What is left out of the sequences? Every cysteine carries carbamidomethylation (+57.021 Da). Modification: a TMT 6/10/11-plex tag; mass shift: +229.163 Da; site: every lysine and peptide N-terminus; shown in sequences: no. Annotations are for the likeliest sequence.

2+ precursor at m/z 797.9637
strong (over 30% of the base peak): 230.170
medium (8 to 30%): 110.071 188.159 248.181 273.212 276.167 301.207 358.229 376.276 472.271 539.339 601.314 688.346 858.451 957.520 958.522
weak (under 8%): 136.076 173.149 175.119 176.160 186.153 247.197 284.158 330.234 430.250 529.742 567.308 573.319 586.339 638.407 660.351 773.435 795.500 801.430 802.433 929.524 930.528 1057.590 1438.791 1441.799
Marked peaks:
y1 376.276
y2 539.339
y3 638.407
b1 301.207
b2 358.229
b3 472.271
b4 601.314
b5 688.346
b6 801.430
b7 858.451
b8 957.520
a1 273.212
a2 330.234
a4 573.319
a5 660.351
a6 773.435
a8 929.524
Y immonium 136.076
whole tag 230.170
b6 iso1 802.433
Hits:
#1 AGNESLGVVYK [almost certain, 99%]
Modifications: only the fixed ones | Molecular formula: C66[13C]8H121N15[15N]2O21 | Mass error: -0.2 ppm | Intensity explained: 67% | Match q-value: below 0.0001 | Organism: Mus musculus | Neutral mass: 1593.913 Da | Order not shown by the fragments: none

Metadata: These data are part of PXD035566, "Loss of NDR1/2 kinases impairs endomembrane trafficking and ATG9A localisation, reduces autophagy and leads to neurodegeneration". The specimen is from Mus musculus. Recorded for this sample: strain: C57BL/6J background; material: hippocampus; time: postnatal day 20; extract: total proteome (phospho-enrichment flow-through), high-pH reversed-phase fraction; tmt mix: 5 control and 5 Ndr1/2 double knockout hippocampi; fraction: high-pH fraction 4. The digest was prepared with trypsin. The instrument in this experiment was Orbitrap Eclipse; ions were fragmented by HCD.